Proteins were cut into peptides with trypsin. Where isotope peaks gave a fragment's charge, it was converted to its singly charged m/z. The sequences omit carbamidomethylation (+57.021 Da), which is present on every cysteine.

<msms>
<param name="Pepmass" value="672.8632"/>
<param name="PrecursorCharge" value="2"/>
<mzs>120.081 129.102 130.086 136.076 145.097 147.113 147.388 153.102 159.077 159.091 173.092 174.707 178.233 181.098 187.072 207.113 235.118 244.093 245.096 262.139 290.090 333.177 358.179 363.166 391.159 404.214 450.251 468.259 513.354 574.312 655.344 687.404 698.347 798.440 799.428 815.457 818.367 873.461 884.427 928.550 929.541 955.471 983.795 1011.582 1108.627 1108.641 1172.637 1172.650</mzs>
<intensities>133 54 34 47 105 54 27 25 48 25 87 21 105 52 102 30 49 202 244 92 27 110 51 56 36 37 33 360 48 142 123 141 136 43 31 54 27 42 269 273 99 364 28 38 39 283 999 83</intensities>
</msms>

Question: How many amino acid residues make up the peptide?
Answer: It has 13 residues.

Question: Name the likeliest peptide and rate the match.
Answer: TAPM[Oxidation]LQLGLAADK (confidence 99%)

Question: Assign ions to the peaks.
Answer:
m/z 1172.64: y11
m/z 1108.64: y11-CH4SO
m/z 928.55: y9
m/z 687.40: y7
m/z 333.18: y3
m/z 145.10: a2
m/z 262.14: y2
m/z 173.09: b2
m/z 129.10: y1-H2O
m/z 147.11: y1
m/z 815.46: y8
m/z 358.18: internal PM[Oxidation]L
m/z 798.44: y8-NH3
m/z 1011.58: y10-CH4SO
m/z 404.21: y4
m/z 130.09: y1-NH3

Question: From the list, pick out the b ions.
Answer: b2.

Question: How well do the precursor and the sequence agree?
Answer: m/z calculated: 672.8632. Resulting error: 0.0 ppm.

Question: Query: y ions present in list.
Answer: y1, y2, y3, y4, y7, y8, y9 and y11.